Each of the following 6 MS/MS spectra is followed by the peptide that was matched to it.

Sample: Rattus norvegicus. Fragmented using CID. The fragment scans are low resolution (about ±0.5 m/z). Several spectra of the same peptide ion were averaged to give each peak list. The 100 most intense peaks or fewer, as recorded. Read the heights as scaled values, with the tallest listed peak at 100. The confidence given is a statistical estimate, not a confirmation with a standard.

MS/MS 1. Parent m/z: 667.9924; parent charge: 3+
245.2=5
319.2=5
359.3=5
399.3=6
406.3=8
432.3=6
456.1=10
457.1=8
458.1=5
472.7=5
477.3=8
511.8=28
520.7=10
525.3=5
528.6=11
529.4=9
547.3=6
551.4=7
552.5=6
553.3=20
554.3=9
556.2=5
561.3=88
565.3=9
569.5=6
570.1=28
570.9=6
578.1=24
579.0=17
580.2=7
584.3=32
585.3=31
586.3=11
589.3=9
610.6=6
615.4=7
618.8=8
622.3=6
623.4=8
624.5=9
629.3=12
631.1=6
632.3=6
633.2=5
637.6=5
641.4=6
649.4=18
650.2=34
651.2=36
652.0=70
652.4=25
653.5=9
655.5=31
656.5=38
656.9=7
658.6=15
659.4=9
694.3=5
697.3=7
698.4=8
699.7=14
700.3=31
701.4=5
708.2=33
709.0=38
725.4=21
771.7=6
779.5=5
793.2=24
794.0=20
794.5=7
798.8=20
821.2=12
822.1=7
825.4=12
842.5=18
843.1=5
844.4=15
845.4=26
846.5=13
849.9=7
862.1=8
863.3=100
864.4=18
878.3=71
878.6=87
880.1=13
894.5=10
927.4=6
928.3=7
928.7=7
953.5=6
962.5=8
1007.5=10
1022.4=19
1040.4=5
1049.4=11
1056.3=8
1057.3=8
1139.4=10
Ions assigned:
* 319.2 = y3
* 406.3 = y4
* 477.3 = b9^2
* 511.8 = b10-H2O^2
* 520.7 = b10^2
* 525.3 = y9^2
* 553.3 = y5
* 554.3 = y5+i
* 561.3 = b11-H2O^2
* 589.3 = y10^2
* 615.4 = b6
* 652.0 = b12^2
* 700.3 = y6
* 701.4 = y6+i
* 725.4 = b13^2
* 798.8 = b14^2
* 825.4 = b8
* 842.5 = b15^2
* 845.4 = y7-H2O
* 846.5 = y7-H2O+i
* 863.3 = y7
* 864.4 = y7+i
* 953.5 = b9
* 962.5 = y8
* 1040.4 = b10
* 1049.4 = y9
* 1139.4 = b11
Call: IPATCEPIQSVYFFSGDK, near certain
Explained intensity: 36%

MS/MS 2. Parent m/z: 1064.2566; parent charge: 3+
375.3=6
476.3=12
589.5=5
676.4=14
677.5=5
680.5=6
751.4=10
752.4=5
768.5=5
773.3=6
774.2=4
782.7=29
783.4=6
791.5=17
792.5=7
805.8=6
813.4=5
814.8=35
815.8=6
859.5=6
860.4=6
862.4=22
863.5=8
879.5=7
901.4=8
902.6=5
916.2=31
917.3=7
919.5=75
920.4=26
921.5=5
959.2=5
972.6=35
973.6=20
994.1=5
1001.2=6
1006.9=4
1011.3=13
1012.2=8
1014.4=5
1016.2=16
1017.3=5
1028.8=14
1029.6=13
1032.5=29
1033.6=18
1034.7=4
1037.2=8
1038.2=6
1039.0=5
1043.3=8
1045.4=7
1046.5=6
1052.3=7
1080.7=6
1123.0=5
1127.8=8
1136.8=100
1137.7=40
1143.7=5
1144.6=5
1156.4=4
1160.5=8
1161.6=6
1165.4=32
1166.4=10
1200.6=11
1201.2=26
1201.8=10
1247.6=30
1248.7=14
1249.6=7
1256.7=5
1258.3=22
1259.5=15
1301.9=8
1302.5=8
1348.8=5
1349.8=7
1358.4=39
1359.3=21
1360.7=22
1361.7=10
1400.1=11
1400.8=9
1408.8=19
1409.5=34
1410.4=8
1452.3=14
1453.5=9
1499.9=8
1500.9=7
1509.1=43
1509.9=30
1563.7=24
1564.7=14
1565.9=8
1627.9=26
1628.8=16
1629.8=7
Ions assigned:
* 476.3 = y4
* 782.7 = y15^2
* 814.8 = b14^2
* 901.4 = y9-H2O
* 902.6 = y9-H2O+i
* 919.5 = y9
* 920.4 = y9+i
* 972.6 = b8-H2O
* 973.6 = b8-H2O+i
* 1016.2 = y19^2
* 1032.5 = b18^2
* 1127.8 = b20-H2O^2 or y11
* 1136.8 = b20^2
* 1160.5 = b10
* 1161.6 = b10+i
* 1358.4 = b25^2
* 1452.3 = b27^2
* 1509.1 = b28^2
* 1563.7 = y15
* 1564.7 = y15+i
* 1627.9 = b14
* 1628.8 = b14+i
Call: MDTWMVLLGLQILLLPLLAHCTAPASTLR, very likely
Explained intensity: 42% | Taxon: Rattus norvegicus

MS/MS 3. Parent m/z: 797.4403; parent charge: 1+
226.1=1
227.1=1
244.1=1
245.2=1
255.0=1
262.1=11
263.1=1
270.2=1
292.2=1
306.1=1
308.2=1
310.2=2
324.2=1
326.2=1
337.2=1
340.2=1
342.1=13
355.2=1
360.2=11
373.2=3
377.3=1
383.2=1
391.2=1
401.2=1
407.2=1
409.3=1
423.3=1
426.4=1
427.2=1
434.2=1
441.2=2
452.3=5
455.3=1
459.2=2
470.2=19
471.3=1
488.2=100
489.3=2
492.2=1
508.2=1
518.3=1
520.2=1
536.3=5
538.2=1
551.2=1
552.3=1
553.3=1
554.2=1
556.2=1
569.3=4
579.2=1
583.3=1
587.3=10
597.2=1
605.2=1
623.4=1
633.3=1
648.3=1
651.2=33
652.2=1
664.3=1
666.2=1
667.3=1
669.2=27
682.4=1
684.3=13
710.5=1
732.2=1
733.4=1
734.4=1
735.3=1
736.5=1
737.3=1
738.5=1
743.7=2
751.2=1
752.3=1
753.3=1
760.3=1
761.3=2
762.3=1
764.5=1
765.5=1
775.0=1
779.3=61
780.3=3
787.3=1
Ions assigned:
* 262.1 = y2
* 470.2 = y4-H2O
* 471.3 = y4-H2O+i
* 488.2 = y4
* 489.3 = y4+i
* 536.3 = b5
* 587.3 = y5
* 651.2 = b6
* 652.2 = b6+i
* 684.3 = y6
* 779.3 = prec-H2O
Call: IPVPEDK, near certain
Explained intensity: 69% | Taxon: Rattus norvegicus

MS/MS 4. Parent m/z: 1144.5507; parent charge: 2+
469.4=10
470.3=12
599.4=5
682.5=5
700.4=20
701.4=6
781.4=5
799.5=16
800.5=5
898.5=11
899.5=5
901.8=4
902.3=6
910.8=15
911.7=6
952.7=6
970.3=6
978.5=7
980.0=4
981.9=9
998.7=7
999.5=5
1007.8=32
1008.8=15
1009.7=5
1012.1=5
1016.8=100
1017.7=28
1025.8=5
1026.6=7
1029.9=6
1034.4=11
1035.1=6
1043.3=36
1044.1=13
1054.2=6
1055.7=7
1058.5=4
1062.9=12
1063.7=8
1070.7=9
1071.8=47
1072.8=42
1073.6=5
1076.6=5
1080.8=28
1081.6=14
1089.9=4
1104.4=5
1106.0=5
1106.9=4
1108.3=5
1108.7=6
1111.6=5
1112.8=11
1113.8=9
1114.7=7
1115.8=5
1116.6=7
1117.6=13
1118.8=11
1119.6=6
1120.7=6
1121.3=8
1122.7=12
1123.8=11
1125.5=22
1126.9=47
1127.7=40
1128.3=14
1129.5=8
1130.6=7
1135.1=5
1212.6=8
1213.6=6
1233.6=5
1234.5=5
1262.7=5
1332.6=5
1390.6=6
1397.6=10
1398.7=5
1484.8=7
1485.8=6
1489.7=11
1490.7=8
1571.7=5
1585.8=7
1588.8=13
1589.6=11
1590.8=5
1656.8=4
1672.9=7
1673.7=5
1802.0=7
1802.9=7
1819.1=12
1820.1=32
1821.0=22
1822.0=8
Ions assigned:
* 469.4 = b4
* 470.3 = y4
* 700.4 = y6
* 701.4 = y6+i
* 781.4 = y7-H2O
* 799.5 = y7
* 800.5 = y7+i
* 898.5 = y8
* 899.5 = y8+i
* 910.8 = y16^2
* 1007.8 = y18-H2O^2
* 1016.8 = y18^2
* 1026.6 = y9
* 1043.3 = b18^2
* 1058.5 = b10-H2O
* 1071.8 = b19^2 or y19-H2O^2
* 1076.6 = b10
* 1080.8 = y19^2
* 1212.6 = y10
* 1213.6 = y10+i
* 1262.7 = b11
* 1390.6 = b12
* 1484.8 = y13
* 1485.8 = y13+i
* 1489.7 = b13
* 1490.7 = b13+i
* 1585.8 = y14
* 1588.8 = b14
* 1820.1 = y16
* 1821.0 = y16+i
Call: KQPDFSTSGQWQVVTEHEGK, near certain
Explained intensity: 43% | Taxon: Rattus norvegicus

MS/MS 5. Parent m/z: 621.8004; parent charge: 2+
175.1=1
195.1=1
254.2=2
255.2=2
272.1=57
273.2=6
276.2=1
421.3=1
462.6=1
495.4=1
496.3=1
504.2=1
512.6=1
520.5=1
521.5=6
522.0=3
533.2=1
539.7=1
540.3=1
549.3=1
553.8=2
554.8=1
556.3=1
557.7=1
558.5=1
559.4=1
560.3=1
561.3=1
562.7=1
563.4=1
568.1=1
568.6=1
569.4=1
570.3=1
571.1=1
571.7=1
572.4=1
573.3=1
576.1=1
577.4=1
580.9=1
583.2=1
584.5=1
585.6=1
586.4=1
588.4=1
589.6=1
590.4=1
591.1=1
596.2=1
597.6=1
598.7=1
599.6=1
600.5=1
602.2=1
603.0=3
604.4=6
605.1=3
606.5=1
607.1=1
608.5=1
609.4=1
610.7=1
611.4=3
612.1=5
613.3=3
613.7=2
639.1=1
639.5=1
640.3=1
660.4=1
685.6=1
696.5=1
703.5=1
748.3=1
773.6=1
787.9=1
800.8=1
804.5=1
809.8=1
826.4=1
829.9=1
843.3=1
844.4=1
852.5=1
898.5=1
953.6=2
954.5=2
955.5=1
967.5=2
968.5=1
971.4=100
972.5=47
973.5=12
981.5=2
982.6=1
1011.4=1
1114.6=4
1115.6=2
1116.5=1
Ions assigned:
* 254.2 = y2-H2O
* 272.1 = y2
* 604.4 = y5
* 611.4 = a5
* 971.4 = b8
* 972.5 = b8+i
* 1114.6 = y9
* 1115.6 = y9+i
Call: KFYTVGC(cam)DPR, near certain
Explained intensity: 66% | Taxon: Rattus norvegicus

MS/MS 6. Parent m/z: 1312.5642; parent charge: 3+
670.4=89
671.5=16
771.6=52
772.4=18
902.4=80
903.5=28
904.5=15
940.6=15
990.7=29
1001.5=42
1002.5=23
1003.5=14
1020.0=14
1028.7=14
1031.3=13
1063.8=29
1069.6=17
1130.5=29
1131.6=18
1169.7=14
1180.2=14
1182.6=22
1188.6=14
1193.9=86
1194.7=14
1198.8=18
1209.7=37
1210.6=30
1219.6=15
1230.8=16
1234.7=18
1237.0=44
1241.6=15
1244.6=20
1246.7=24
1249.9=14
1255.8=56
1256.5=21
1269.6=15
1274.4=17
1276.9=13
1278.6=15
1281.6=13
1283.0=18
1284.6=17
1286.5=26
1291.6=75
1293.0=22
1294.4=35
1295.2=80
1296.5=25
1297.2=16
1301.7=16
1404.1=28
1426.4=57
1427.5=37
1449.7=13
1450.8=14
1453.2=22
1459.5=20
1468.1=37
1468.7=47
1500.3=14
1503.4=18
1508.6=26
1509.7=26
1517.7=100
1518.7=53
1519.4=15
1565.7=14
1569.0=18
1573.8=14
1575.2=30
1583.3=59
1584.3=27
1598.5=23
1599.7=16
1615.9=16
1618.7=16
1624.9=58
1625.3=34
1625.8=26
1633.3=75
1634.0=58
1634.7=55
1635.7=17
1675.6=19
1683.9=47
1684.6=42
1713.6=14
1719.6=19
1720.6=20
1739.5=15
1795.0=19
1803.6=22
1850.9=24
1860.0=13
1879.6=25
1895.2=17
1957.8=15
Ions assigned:
* 670.4 = y6
* 671.5 = y6+i
* 771.6 = y7
* 772.4 = y7+i
* 902.4 = y8
* 903.5 = y8+i
* 940.6 = y17^2
* 1001.5 = y9
* 1002.5 = y9+i
* 1020.0 = b18-H2O^2
* 1130.5 = y10
* 1131.6 = y10+i
* 1169.7 = y21^2
* 1182.6 = b10
* 1209.7 = b21^2
* 1244.6 = y11
* 1255.8 = y23^2
* 1284.6 = y12-NH3
* 1296.5 = b11-NH3
* 1301.7 = y12
* 1468.1 = b26^2
* 1503.4 = y27^2
* 1508.6 = b27-H2O^2
* 1517.7 = y14
* 1518.7 = y14+i
* 1583.3 = b28^2
* 1633.3 = y29^2
* 1634.0 = b29^2
* 1683.9 = y30^2
* 1713.6 = b15
* 1850.9 = b33-H2O^2
* 1860.0 = b33^2
* 1895.2 = b34^2
* 1957.8 = b17
Call: IDEPDTPYHNMIGDDEDVC(cam)SDSEGNEVMTPEILAK, near certain
Explained intensity: 42% | Taxon: Rattus norvegicus